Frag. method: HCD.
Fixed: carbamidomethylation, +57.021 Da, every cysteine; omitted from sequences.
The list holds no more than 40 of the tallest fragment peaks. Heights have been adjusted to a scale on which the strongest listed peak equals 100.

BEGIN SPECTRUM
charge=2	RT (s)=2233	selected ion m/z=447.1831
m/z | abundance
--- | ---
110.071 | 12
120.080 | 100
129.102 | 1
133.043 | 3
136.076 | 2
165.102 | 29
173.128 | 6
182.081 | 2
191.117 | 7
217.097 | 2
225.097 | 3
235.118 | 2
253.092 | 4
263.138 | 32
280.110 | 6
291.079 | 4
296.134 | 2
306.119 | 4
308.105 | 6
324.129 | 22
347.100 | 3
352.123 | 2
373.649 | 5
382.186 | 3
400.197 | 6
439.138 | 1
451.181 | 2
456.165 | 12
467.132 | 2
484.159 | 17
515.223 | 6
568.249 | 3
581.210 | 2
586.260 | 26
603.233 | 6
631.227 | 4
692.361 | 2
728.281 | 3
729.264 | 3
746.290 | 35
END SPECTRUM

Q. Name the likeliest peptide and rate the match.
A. FCADHPF, firm, 99%

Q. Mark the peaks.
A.
110.07: H immonium
120.08: F immonium
133.04: C(cam) immonium
225.10: int(DH-CO)
235.12: int(HP)
253.09: int(DH)
263.14: y2
280.11: a2
308.11: b2
324.13: int(ADH)
347.10: int(CAD)
373.65: y6++
382.19: y3-H2O
400.20: y3
484.16: int(CADH)
515.22: y4
568.25: y5-H2O
586.26: y5
603.23: a5
631.23: b5
728.28: b6
746.29: y6